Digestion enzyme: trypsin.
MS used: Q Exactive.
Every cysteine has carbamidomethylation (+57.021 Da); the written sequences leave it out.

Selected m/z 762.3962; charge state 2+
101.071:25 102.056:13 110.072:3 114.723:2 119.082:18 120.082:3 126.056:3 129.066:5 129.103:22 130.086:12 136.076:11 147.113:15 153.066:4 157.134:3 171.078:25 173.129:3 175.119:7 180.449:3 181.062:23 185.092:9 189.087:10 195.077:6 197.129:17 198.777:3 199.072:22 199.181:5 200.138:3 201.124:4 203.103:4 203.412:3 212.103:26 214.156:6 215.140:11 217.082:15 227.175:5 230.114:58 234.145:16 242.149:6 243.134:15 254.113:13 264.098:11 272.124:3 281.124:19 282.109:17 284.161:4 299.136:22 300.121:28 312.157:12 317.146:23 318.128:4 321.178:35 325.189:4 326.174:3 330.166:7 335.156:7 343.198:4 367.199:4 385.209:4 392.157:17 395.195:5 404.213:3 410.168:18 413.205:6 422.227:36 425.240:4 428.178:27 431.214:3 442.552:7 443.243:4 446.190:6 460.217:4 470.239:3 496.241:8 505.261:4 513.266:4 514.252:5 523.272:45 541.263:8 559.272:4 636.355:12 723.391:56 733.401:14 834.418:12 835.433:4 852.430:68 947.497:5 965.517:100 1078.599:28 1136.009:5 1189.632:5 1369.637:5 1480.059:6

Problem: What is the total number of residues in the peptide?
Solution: Residues: 14.

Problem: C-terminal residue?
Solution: Lysine [K].

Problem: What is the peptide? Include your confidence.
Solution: ESTQIIESLTTSSK (prob. 99%)

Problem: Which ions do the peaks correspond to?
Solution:
147.113	y1
234.145	y2
321.178	y3
422.227	y4
523.272	y5
636.355	y6
723.391	y7
852.430	y8
965.517	y9
1078.599	y10
217.082	b2
318.128	b3
446.190	b4
559.272	b5
129.103	y1-H2O
130.086	y1-NH3
404.213	y4-H2O
505.261	y5-H2O
834.418	y8-H2O
947.497	y9-H2O
1189.632	y11-NH3
199.072	b2-H2O
300.121	b3-H2O
428.178	b4-H2O
541.263	b5-H2O
102.056	a1
189.087	a2
173.129	int. SL-CO
185.092	int. TT-H2O
197.129	int. LT-H2O
199.181	int. II-CO
201.124	int. SL
203.103	int. TT
212.103	int. TQ-H2O
214.156	int. QI-CO
215.140	int. LT
227.175	int. II
230.114	int. TQ
242.149	int. QI
243.134	int. IE
299.136	int. STQ-H2O
312.157	int. IES-H2O
317.146	int. STQ
325.189	int. TQI-H2O
330.166	int. IES
343.198	int. TQI
431.214	int. ESLT
101.071	immonium Q

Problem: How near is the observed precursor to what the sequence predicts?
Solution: The m/z calculates to 762.3936, so the error is +3.4 ppm.